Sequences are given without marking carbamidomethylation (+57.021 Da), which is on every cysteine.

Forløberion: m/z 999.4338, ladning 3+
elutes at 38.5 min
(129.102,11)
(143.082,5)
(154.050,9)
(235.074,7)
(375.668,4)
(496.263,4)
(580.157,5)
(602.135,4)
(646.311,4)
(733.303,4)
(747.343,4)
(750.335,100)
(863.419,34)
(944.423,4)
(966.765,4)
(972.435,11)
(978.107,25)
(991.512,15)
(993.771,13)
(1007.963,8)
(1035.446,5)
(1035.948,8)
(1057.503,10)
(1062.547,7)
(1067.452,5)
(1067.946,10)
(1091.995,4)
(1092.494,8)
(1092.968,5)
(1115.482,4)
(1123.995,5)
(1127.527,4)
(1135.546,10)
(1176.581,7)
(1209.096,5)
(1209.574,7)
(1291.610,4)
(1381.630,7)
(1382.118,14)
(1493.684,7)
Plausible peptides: {"SM[Oxidation]DDDFGVVKEEISDDNAKLPCFNGR with a sodium ion in place of a proton (+21.982 Da); the site is not settled": "uncertain, 40%"}
Observed mass: 2995.280 Da
Ion assignments:
b_2 235.074
y_6²⁺ 375.668
y_8²⁺ 496.263
b_5 580.157
y_11²⁺ 646.311
y_6-NH3 733.303
y_13²⁺ 747.343
y_6 750.335
y_7 863.419
precursor-CH4SO³⁺ 978.107
y_8 991.512
precursor-NH3³⁺ 993.771
y_17²⁺ 1007.963
y_18²⁺ 1057.503
y_9 1062.547
b_19²⁺ 1067.452
b_19²⁺ iso1 1067.946
b_20-NH3²⁺ 1115.482
b_20²⁺ 1123.995
y_20²⁺ 1135.546
y_10 1176.581
y_21²⁺ 1209.096
y_11 1291.610
y_24²⁺ 1381.630
y_13 1493.684

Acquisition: In terms of species, the sample is from Homo sapiens. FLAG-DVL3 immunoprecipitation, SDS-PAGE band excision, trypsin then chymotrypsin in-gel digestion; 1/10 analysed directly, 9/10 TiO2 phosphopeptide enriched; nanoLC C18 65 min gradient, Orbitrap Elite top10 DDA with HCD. Experimental condition: strain: HEK293T; material: cells, anti-FLAG immunoprecipitate (DVL3 gel band); genotype: FLAG-DVL3 overexpression; treatment: control (empty vector pcDNA3); extract: TiO2 phosphopeptide enrichment. Protein cleavage by trypsin. Acquisition: HCD on LTQ Orbitrap Elite.